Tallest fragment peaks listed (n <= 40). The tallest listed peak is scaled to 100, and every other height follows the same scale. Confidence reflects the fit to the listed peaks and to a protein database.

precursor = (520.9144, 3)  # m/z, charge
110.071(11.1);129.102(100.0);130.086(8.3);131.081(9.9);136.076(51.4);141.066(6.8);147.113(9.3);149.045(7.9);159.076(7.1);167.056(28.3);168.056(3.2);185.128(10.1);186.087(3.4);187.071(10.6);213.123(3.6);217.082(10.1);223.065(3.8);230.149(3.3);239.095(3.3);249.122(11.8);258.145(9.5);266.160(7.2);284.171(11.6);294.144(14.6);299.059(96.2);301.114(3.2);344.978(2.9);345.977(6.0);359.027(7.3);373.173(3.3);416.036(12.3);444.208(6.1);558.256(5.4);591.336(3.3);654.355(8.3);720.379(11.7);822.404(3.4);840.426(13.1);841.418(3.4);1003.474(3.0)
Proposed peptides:
#1 [Carbamidomethyl]-VTDANYGELQEHK 70%
Observed mass: 1559.721 Da
Matched peaks:
110.071(11.1) "imm. H";129.102(100.0) "a1";130.086(8.3) "y1-NH3";131.081(9.9) "?";136.076(51.4) "imm. Y";141.066(6.8) "?";147.113(9.3) "y1";149.045(7.9) "?";159.076(7.1) "int. DA-CO";167.056(28.3) "?";168.056(3.2) "?";185.128(10.1) "?";186.087(3.4) "int. AN";187.071(10.6) "int. DA";213.123(3.6) "?";217.082(10.1) "int. TD";223.065(3.8) "?";230.149(3.3) "a2";239.095(3.3) "?";249.122(11.8) "?";258.145(9.5) "b2";266.160(7.2) "y2-H2O";284.171(11.6) "y2";294.144(14.6) "?";299.059(96.2) "?";301.114(3.2) "int. DAN";344.978(2.9) "?";345.977(6.0) "?";359.027(7.3) "?";373.173(3.3) "b3";416.036(12.3) "?";444.208(6.1) "b4";558.256(5.4) "b5";591.336(3.3) "?";654.355(8.3) "y5";720.379(11.7) "?";822.404(3.4) "y7-H2O";840.426(13.1) "y7";841.418(3.4) "?";1003.474(3.0) "y8"

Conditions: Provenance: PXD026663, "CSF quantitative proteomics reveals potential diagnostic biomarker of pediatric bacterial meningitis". The sample originates from Homo sapiens. Sample details: material: cerebrospinal fluid. Proteins were proteolysed with trypsin. Tandem mass spectra were obtained on Q Exactive. Charge deconvolution was applied to those fragments whose charge was readable.